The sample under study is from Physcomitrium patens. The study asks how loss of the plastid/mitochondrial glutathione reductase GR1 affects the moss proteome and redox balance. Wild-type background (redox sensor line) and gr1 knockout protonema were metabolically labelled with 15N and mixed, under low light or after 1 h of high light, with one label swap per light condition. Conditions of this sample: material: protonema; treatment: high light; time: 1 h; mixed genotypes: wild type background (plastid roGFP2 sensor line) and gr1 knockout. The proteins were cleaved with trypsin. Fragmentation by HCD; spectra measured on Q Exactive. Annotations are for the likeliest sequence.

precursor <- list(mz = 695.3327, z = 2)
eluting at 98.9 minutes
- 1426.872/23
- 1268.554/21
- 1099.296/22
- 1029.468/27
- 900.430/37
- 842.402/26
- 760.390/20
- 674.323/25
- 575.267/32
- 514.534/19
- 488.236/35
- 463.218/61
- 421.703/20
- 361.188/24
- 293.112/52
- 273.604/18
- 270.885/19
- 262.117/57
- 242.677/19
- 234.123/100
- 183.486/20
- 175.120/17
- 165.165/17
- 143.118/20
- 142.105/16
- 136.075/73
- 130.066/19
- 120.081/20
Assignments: y4 at 488.236, y5 at 575.267, y6 at 674.323, y8 at 900.430, y9 at 1029.468, b2 at 262.117, b3 at 361.188, a2 at 234.123, imm F at 120.081
Peptide call: NFVEPEVSPEDK
Confidence: 0.99
PTMs: none | Monoisotopic mass: 1388.6460 Da | Precursor error: +3.5 ppm | Matched intensity: 42% | Cleavages seen: 6 of 11 | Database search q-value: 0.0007 | Organism: Physcomitrium patens | Observed mass: 1388.651 Da | Residues the ladder does not order: N1-F2, P5-E6, P9-K12